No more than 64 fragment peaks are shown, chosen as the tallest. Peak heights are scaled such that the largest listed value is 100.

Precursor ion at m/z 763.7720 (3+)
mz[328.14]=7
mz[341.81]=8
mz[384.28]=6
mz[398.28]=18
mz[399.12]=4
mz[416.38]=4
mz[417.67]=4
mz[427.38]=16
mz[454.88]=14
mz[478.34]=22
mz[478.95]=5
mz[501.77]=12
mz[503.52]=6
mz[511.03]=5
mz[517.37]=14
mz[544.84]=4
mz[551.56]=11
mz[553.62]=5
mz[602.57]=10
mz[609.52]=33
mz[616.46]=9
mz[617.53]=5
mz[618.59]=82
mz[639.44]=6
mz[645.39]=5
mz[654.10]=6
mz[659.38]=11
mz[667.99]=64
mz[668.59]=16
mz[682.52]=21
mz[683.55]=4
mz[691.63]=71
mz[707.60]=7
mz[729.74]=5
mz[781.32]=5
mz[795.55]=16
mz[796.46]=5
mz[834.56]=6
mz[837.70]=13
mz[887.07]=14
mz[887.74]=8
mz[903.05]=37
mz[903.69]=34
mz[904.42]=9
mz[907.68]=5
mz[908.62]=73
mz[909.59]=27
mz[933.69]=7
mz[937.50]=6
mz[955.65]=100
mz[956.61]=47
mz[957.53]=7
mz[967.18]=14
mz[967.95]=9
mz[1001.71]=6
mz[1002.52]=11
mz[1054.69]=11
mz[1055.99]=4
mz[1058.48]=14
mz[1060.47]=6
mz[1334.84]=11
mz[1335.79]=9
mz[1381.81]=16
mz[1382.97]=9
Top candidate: [TMT6plex]-HSVEILPTEVPELVTQLR, probability 0.99
Mods: a TMT 6/10/11-plex tag on the N-terminus
Share of listed intensity explained: 71%
Cleavages seen: 11 of 17
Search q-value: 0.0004
From protein: AAA+ ATPase domain-containing protein (PECAL_6P06590, A0A8J2X314)
Protein positions: 115-132
Precursor neutral mass: 2288.294 Da
Order not shown by the fragments: H1-E4, T8-E9, P11-L13
Explained peaks:
mz[328.14]=7 (?)
mz[341.81]=8 (b4++)
mz[384.28]=6 (?)
mz[398.28]=18 (y3-H2O or b5++)
mz[399.12]=4 (?)
mz[416.38]=4 (y3)
mz[417.67]=4 (?)
mz[427.38]=16 (?)
mz[454.88]=14 (b6++)
mz[478.34]=22 (y8++)
mz[478.95]=5 (?)
mz[501.77]=12 (?)
mz[503.52]=6 (b7++)
mz[511.03]=5 (?)
mz[517.37]=14 (y4)
mz[544.84]=4 (?)
mz[551.56]=11 (?)
mz[553.62]=5 (?)
mz[602.57]=10 (?)
mz[609.52]=33 (b9-H2O++)
mz[616.46]=9 (y5)
mz[617.53]=5 (y5 13C)
mz[618.59]=82 (b9++)
mz[639.44]=6 (?)
mz[645.39]=5 (?)
mz[654.10]=6 (?)
mz[659.38]=11 (?)
mz[667.99]=64 (b10++)
mz[668.59]=16 (?)
mz[682.52]=21 (b4)
mz[683.55]=4 (b4 13C)
mz[691.63]=71 (y12++)
mz[707.60]=7 (b11-H2O++)
mz[729.74]=5 (?)
mz[781.32]=5 (?)
mz[795.55]=16 (b5)
mz[796.46]=5 (b5 13C)
mz[834.56]=6 (?)
mz[837.70]=13 (b13++)
mz[887.07]=14 (b14++)
mz[887.74]=8 (?)
mz[903.05]=37 (?)
mz[903.69]=34 (?)
mz[904.42]=9 (?)
mz[907.68]=5 (?)
mz[908.62]=73 (b6)
mz[909.59]=27 (b6 13C)
mz[933.69]=7 (?)
mz[937.50]=6 (?)
mz[955.65]=100 (y8)
mz[956.61]=47 (y8 13C)
mz[957.53]=7 (?)
mz[967.18]=14 (?)
mz[967.95]=9 (?)
mz[1001.71]=6 (b16++)
mz[1002.52]=11 (?)
mz[1054.69]=11 (y9)
mz[1055.99]=4 (?)
mz[1058.48]=14 (b17++)
mz[1060.47]=6 (?)
mz[1334.84]=11 (b10)
mz[1335.79]=9 (b10 13C)
mz[1381.81]=16 (y12)
mz[1382.97]=9 (y12 13C)

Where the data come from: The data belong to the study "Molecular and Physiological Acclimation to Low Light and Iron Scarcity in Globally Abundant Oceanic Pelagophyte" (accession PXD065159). Sampled organism(s): Pelagomonas calceolata. Experimental condition: strain: CCMP1756; material: cells; medium: Aquil synthetic seawater; mixed conditions: iron replete, deplete and resupply at high and low light, day and night, plus pooled reference; fraction: 9. Proteins were proteolysed with trypsin. Instrument: LTQ Orbitrap Velos; fragmentation: CID. Expect fragment mass errors of up to 0.5 m/z.